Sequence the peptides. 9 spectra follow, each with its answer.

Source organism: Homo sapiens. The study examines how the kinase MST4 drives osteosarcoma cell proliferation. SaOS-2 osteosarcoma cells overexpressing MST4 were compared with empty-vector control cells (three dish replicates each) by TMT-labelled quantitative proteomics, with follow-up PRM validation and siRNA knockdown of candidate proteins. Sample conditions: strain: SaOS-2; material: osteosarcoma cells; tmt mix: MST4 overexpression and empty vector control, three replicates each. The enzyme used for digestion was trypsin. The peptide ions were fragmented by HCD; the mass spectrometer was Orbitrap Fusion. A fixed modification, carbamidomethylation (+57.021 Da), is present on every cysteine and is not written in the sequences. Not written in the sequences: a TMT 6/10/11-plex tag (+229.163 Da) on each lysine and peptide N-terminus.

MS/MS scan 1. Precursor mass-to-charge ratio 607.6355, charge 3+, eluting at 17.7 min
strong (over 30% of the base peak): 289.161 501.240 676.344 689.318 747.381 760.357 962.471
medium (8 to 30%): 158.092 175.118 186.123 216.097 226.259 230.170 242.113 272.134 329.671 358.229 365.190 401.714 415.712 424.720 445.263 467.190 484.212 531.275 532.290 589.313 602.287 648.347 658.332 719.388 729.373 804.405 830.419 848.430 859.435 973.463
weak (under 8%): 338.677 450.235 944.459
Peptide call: QSSGSATNVASTPDNR, probability 99%
Modifications: only the fixed ones; Mass error: -0.9 ppm; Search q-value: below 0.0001
Explained peaks:
| m/z | ion |
|---|---|
| 158.09 | y1-NH3 |
| 175.12 | y1 |
| 216.10 | internal TN |
| 230.17 | intact tag |
| 272.13 | y2-NH3 |
| 289.16 | y2 |
| 358.23 | b1 |
| 445.26 | b2 |
| 484.21 | y4-NH3 |
| 501.24 | y4 |
| 532.29 | b3 |
| 589.31 | b4 |
| 602.29 | y5 |
| 648.35 | a5 |
| 658.33 | b5-H2O |
| 676.34 | b5 |
| 689.32 | y6 |
| 719.39 | a6 |
| 729.37 | b6-H2O |
| 747.38 | b6 |
| 760.36 | y7 |
| 830.42 | b7-H2O |
| 848.43 | b7 |
| 944.46 | b8-H2O |
| 962.47 | b8 |
| 973.46 | y9 |

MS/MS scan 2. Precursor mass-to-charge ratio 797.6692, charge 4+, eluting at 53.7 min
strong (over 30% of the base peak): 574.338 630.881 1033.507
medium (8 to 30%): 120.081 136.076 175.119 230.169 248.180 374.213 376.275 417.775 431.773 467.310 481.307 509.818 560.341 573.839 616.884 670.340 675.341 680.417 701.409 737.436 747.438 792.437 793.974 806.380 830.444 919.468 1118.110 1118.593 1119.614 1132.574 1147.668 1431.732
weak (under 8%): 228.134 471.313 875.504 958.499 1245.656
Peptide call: QLTEEQNTLNISFQQATHQLEEK, probability 90%
Modifications: only the fixed ones; Mass error: -2.7 ppm; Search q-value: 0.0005
Explained peaks:
| m/z | ion |
|---|---|
| 120.08 | imm(F) |
| 230.17 | intact tag |
| 376.28 | y1 |
| 471.31 | b2 |
| 701.41 | b4 |
| 747.44 | y4 |
| 830.44 | b5 |
| 875.50 | y5 |
| 958.50 | b6 |

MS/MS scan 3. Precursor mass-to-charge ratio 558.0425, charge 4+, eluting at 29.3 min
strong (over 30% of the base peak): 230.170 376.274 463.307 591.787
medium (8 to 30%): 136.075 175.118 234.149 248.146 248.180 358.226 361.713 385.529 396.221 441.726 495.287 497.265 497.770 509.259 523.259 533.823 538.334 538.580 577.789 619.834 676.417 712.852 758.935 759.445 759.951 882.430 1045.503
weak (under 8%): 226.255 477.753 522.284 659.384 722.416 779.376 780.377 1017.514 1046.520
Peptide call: QHLNCYHLEEGGVSK, probability 99%
Modifications: only the fixed ones; Mass error: -0.2 ppm; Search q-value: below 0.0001
Explained peaks:
| m/z | ion |
|---|---|
| 136.08 | imm(Y) |
| 230.17 | intact tag |
| 248.15 | b2^2 |
| 358.23 | b1 |
| 361.71 | b4^2 |
| 376.27 | y1 |
| 441.73 | b5^2 |
| 463.31 | y2 |
| 495.29 | b2 |
| 523.26 | b6^2 |
| 591.79 | b7^2 |
| 659.38 | y5-NH3 |
| 676.42 | y5 |
| 712.85 | b9^2 |
| 722.42 | b4 |
| 882.43 | b5 |
| 1017.51 | a6 |
| 1045.50 | b6 |

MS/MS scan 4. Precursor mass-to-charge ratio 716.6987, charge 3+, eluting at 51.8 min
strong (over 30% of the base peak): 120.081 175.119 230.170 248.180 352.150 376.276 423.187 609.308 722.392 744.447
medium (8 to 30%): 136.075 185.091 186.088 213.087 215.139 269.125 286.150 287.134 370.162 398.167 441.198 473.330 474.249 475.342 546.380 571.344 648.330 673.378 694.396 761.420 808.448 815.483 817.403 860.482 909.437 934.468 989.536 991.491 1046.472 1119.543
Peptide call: NINMDNDLEVLTSSPTR, probability 90%
Modifications: only the fixed ones; Mass error: +0.5 ppm; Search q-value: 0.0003
Explained peaks:
| m/z | ion |
|---|---|
| 175.12 | y1 |
| 230.17 | intact tag |
| 571.34 | b3 |
| 648.33 | y6 |
| 761.42 | y7 |
| 817.40 | b5 |
| 860.48 | y8 |
| 989.54 | y9 |
| 1046.47 | b7 |

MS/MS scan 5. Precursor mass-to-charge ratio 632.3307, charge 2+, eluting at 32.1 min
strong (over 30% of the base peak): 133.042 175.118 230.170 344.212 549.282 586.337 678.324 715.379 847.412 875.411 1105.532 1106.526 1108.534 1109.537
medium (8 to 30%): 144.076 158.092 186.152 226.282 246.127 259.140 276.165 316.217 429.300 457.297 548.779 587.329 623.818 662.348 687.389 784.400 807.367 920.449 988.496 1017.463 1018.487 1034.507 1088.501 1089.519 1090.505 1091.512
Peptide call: NLEECITR, probability 99%
Modifications: only the fixed ones; Mass error: -1.8 ppm; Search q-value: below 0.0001
Explained peaks:
| m/z | ion |
|---|---|
| 133.04 | imm(C(cam)) |
| 158.09 | y1-NH3 |
| 175.12 | y1 |
| 230.17 | intact tag |
| 259.14 | y2-NH3 |
| 276.17 | y2 |
| 316.22 | a1 |
| 344.21 | b1 |
| 429.30 | a2 |
| 457.30 | b2 |
| 549.28 | y4 |
| 586.34 | b3 |
| 623.82 | prec-NH3^2 |
| 678.32 | y5 |
| 687.39 | a4 |
| 715.38 | b4 |
| 807.37 | y6 |
| 847.41 | a5 |
| 875.41 | b5 |
| 920.45 | y7 |
| 988.50 | b6 |

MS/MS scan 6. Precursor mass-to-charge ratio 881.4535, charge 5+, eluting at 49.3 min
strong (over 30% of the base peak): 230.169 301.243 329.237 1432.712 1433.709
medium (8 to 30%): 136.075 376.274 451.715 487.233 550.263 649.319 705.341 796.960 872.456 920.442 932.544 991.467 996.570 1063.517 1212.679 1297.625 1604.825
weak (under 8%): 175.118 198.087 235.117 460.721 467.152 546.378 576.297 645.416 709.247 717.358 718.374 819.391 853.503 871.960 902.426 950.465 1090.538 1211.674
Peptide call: TGGMEGGTAVATSSLTADNDFKPVGIGLPHSENNQDK, probability 90%
Modifications: only the fixed ones; Mass error: -0.2 ppm; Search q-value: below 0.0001
Explained peaks:
| m/z | ion |
|---|---|
| 230.17 | intact tag |
| 376.27 | y1 |
| 576.30 | b4 |
| 649.32 | y9^2 |
| 705.34 | b5 |
| 819.39 | b7 |
| 902.43 | b8-H2O |
| 920.44 | b8 |
| 991.47 | b9 |
| 1063.52 | y7 |
| 1090.54 | b10 |
| 1297.63 | y9 |

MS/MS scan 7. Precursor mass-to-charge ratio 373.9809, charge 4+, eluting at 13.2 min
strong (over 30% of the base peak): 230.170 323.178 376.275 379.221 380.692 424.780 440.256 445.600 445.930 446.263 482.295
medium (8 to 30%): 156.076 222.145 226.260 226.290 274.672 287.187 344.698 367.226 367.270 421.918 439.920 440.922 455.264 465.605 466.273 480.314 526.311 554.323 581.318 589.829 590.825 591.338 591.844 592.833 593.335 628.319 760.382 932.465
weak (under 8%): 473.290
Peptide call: RGSDDKK, probability 99%
Modifications: only the fixed ones; Mass error: -2.2 ppm; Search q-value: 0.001
Explained peaks:
| m/z | ion |
|---|---|
| 230.17 | intact tag |
| 323.18 | b4^2 |
| 367.27 | y2^2 |
| 376.28 | y1 |
| 380.69 | b5^2 |
| 424.78 | y3^2 |
| 473.29 | y4-H2O^2 |
| 482.30 | y4^2 |
| 554.32 | y6^2 |
| 628.32 | b4-NH3 |
| 760.38 | b5 |

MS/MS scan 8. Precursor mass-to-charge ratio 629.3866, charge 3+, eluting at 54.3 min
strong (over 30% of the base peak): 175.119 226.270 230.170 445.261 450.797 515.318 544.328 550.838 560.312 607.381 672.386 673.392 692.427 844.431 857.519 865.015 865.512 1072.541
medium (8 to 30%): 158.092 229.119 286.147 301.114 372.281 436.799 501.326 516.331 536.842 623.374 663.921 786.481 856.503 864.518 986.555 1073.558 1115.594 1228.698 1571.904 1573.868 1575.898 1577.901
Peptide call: AKLEEAILGSIGAR, probability 99%
Modifications: only the fixed ones; Mass error: -1.2 ppm; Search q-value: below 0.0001
Explained peaks:
| m/z | ion |
|---|---|
| 158.09 | y1-NH3 |
| 175.12 | y1 |
| 230.17 | intact tag |
| 286.15 | y3-NH3 |
| 450.80 | b4^2 |
| 515.32 | b5^2 |
| 550.84 | b6^2 |
| 560.31 | y6 |
| 607.38 | b7^2 |
| 623.37 | prec-H2O^3 |
| 663.92 | b8^2 |
| 673.39 | y7 |
| 692.43 | b9^2 |
| 786.48 | y8 |
| 857.52 | y9 |
| 986.56 | y10 |
| 1115.59 | y11 |
| 1228.70 | y12 |

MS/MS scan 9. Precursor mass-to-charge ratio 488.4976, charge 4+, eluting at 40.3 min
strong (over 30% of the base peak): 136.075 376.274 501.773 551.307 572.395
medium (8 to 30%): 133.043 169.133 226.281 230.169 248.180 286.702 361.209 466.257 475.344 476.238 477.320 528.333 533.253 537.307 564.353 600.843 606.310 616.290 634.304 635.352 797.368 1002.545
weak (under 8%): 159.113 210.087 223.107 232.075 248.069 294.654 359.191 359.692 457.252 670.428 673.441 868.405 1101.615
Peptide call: MDGTYACSYTPVK, probability 99%
Modifications: only the fixed ones; Mass error: -1.0 ppm; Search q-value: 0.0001
Explained peaks:
| m/z | ion |
|---|---|
| 133.04 | imm(C(cam)) |
| 136.08 | imm(Y) |
| 230.17 | intact tag |
| 232.08 | internal AC |
| 248.07 | internal CS |
| 286.70 | y3^2 |
| 361.21 | b1 |
| 376.27 | y1 |
| 475.34 | y2 |
| 476.24 | b2 |
| 533.25 | b3 |
| 572.40 | y3 |
| 606.31 | a4 |
| 616.29 | b4-H2O |
| 634.30 | b4 |
| 673.44 | y4 |
| 797.37 | b5 |
| 868.41 | b6 |